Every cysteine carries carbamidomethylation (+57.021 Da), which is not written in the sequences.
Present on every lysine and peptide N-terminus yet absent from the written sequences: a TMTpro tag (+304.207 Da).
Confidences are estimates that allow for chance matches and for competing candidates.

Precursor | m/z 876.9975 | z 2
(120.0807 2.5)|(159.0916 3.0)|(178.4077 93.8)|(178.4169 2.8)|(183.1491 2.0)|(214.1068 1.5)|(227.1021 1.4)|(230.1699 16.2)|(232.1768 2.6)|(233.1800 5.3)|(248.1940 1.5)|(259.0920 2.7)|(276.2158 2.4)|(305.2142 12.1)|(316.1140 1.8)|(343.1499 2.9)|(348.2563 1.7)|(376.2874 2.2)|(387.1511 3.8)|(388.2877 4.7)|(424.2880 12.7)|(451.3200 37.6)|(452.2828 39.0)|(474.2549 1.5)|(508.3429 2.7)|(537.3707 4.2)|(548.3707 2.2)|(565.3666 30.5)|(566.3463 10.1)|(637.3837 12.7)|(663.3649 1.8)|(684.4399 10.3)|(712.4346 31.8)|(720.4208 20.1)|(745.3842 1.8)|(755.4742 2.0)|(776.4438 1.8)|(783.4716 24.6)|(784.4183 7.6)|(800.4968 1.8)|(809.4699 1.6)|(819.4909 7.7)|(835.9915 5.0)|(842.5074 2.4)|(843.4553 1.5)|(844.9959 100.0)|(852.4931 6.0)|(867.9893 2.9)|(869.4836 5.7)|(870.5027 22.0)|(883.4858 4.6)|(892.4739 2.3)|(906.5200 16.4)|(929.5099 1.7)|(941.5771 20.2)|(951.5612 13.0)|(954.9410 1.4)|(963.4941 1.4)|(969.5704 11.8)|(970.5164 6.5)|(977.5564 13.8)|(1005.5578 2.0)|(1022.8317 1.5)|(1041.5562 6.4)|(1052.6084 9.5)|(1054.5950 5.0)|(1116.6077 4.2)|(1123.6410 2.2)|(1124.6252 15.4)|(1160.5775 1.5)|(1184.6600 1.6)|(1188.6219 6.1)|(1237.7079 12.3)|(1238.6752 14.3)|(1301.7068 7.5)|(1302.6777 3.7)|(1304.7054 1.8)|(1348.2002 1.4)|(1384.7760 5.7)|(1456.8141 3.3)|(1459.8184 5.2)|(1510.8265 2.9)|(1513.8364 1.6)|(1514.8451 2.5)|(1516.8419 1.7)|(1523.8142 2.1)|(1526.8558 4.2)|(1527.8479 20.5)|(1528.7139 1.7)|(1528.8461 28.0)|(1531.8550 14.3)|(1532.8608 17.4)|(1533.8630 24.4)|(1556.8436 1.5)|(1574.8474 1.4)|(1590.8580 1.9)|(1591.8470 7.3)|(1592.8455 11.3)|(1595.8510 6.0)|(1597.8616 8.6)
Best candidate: FLFASVM[+15.9949]ADK, secure
Formula: C69[13C]14H131N13[15N]4O21S | Bonds covered: 9 of 9 | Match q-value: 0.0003 | From protein: Sortilin (SORT1, Q99523) | Protein positions: 312-321 | Stretches of unproven order: none
Peak annotations:
- precursor-CH4SO(2+), 844.9959
- b1, 452.2828
- y1, 451.3200
- b3, 712.4346
- b2, 565.3666
- b4, 783.4716
- b5, 870.5027
- a6, 941.5771
- y4-CH4SO, 720.4208
- y6-CH4SO, 906.5200
- y8-CH4SO, 1124.6252
- b9-CH4SO, 1238.6752
- y7-CH4SO, 977.5564
- b6-H2O, 951.5612
- y3, 637.3837
- a1, 424.2880
- y9-CH4SO, 1237.7079
- whole tag, 305.2142
- b6, 969.5704
- a3, 684.4399
- y2, 566.3463
- b7-CH4SO, 1052.6084
- y5-CH4SO, 819.4909
- y4, 784.4183
- y9, 1301.7068
- y6, 970.5164
- y7, 1041.5562
- y8, 1188.6219
- b5-H2O, 852.4931
- y5, 883.4858
- b7, 1116.6077
- a2, 537.3707
- b9, 1302.6777
- precursor-H2O(2+), 867.9893
- immonium F, 120.0807
- a5, 842.5074
- b8-CH4SO, 1123.6410
- a4, 755.4742

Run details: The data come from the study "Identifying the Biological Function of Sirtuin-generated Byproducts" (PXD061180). The sample comes from Homo sapiens. Recorded for this sample: strain: HCT116; material: cell lysate; extract: soluble fraction after 48-58 °C heat gradient; multiplexed treatments: water control, O-acetyl-ADP-ribose, ADP-ribose, nicotinamide, NAD, AMP (1 mM each). Proteins were cut into peptides with trypsin. Fragmentation: HCD; instrument: Orbitrap Fusion Lumos.